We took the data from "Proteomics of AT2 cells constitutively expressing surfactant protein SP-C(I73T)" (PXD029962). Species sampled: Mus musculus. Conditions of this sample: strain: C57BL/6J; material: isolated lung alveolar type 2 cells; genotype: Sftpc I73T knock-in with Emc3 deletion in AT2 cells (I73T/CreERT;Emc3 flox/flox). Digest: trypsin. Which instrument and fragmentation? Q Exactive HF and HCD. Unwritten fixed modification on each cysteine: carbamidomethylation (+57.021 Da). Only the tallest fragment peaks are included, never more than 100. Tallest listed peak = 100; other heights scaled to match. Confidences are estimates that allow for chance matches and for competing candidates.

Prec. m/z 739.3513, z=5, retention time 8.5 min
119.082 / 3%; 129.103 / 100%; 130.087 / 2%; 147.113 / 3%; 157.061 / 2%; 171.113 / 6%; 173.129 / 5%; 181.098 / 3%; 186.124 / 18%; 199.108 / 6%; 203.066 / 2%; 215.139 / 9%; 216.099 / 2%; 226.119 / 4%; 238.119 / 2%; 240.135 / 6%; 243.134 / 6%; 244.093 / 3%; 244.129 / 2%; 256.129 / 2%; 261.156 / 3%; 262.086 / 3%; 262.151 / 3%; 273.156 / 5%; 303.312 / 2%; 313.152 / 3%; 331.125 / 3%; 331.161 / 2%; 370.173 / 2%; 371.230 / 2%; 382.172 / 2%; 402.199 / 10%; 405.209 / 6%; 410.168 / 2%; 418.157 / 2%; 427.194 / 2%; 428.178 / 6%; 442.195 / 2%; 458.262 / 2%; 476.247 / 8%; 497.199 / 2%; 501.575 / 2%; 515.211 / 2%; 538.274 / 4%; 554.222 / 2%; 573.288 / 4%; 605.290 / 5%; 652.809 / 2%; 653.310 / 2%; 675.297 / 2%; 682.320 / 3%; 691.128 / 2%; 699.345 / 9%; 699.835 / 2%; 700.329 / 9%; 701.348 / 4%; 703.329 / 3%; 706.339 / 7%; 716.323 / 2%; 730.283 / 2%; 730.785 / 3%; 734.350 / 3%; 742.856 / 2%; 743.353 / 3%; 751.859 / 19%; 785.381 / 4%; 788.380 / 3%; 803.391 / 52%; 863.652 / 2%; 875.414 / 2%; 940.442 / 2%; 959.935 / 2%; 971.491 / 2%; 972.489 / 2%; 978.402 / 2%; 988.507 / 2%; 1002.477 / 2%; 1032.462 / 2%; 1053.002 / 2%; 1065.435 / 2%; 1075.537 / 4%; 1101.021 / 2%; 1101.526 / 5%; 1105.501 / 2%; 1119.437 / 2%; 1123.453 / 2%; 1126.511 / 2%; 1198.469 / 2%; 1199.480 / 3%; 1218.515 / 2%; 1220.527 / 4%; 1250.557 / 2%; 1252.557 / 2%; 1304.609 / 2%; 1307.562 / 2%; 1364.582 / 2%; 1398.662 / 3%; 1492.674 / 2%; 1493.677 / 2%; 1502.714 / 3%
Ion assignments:
  147.11 y1 +K
  261.16 y2 +N
  405.21 y4 +GS
  476.25 y5 +A
  605.29 y6 +E
  706.34 y7 +T
  803.39 y8 +P
  402.20 y8 2+
  988.51 y10 +GK
  1075.54 y11 +S
  538.27 y11 2+
  1304.61 y14 +GGD
  652.81 y14 2+
  703.33 y15 2+ +T
  1502.71 y16 +P
  751.86 y16 2+
  501.58 y16 3+
  1101.02 y24 2+
  734.35 y24 3+
  243.13 b2 +LE
  371.23 b3 +K
  458.26 b4 +S
  573.29 b5 +D
  701.35 b6 +Q
  788.38 b7 +S
  875.41 b8 +S
  1105.50 b10 +TE
  1220.53 b11 +D
  1307.56 b12 +S
  1364.58 b13 +G
  1492.67 b14 +K
  959.94 b19 2+
  129.10 y1-H2O
  130.09 y1-NH3
  244.13 y2-NH3
  331.16 y3-NH3
  785.38 y8-H2O
  742.86 y16-H2O 2+
  743.35 y16-NH3 2+
  215.14 a2
  171.11 int PT-CO
  181.10 int PT-H2O
  186.12 int GK
  199.11 int PT
  203.07 int SD
  216.10 int QS
  238.12 int PTG-H2O
  244.09 int DQ
  256.13 int PTG
  273.16 int SGK
  313.15 int PTGG
  331.13 int SDQ
  418.16 int SDQS
  427.19 int PTGGN
  428.18 int PTGGD
  515.21 int PTGGDS
  653.31 y14 2+ isotope
  1101.53 y24 2+ isotope
  1493.68 b14 isotope
Top hit: LEKSDQSSTEDSGKPTGGNSGKPTGGDSGKPTEAGSNK (prob. 0.99)
Modified residues: none
Formula: C147H242N46O65
Monoisotopic mass: 3691.7045 Da
Precursor mass error: +4.2 ppm
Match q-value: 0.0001
From protein: Trans-Golgi network integral membrane protein 1 (Tgoln1, Q62313)
Protein positions: 123-160
Organism: Mus musculus
Neutral mass: 3691.720 Da